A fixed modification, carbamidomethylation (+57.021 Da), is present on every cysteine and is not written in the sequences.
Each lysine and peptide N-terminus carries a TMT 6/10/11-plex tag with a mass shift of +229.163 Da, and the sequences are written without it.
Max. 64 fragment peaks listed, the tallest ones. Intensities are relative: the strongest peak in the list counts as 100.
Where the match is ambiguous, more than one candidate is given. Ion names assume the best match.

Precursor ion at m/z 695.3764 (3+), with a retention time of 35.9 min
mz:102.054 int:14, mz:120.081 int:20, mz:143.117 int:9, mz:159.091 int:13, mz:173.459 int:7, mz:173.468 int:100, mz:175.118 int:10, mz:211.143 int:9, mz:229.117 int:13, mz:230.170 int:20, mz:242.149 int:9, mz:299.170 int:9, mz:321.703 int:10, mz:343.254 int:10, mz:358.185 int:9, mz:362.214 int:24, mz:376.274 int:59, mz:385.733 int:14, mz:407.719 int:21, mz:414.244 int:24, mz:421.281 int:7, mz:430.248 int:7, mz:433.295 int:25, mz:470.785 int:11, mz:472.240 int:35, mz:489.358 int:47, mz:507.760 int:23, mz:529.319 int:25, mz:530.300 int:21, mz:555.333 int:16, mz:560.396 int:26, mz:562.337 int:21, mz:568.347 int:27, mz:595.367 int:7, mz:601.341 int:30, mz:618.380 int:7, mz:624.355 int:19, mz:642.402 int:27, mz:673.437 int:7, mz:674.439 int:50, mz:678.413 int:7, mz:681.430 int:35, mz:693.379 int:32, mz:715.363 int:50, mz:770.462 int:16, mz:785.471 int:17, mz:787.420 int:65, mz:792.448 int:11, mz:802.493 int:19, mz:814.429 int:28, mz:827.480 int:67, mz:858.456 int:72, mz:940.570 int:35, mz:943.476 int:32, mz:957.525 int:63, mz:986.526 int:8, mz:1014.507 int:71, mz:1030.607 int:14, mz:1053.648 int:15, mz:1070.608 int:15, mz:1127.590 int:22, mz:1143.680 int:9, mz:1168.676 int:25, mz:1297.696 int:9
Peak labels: {"y1+": 175.118, "y4+": 530.300, "y5+": 601.341, "y6+": 787.420, "y7+": 858.456, "y8+": 957.525, "y9+": 1070.608, "b1+": 343.254, "b3+": 555.333, "b4+": 715.363, "b5+": 814.429, "b6+": 943.476, "b7+": 1014.507, "b8+": 1127.590, "b10+": 1297.696, "int. ANL": 299.170, "imm. E": 102.054, "imm. W": 159.091, "tag ion": 230.170}
Suggested sequence: LPDCVEAIVAWANLQR
Match confidence: confident
Not ruled out: n/a
Calculated monoisotopic mass: 2083.1087 Da | Precursor error: -0.7 ppm | Intensity explained: 36% | Backbone bonds with an ion: 12 of 15 | From protein: Pre-mRNA-processing factor 39 (CTHT_0054140, G0SBM8) | Location: 377-392

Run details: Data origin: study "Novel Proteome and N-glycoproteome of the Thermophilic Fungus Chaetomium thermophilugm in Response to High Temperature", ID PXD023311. Sampled organism(s): Thermochaetoides thermophila. The sample: strain: CGMCC 3.17990; material: mycelium; medium: CCM medium; time: 3 days growth; temperature: 30, 50 and 55 °C mixed in one TMT set; fraction: 2. Digestion was done with trypsin. Fragmentation was carried out by HCD, with Q Exactive Plus as the instrument.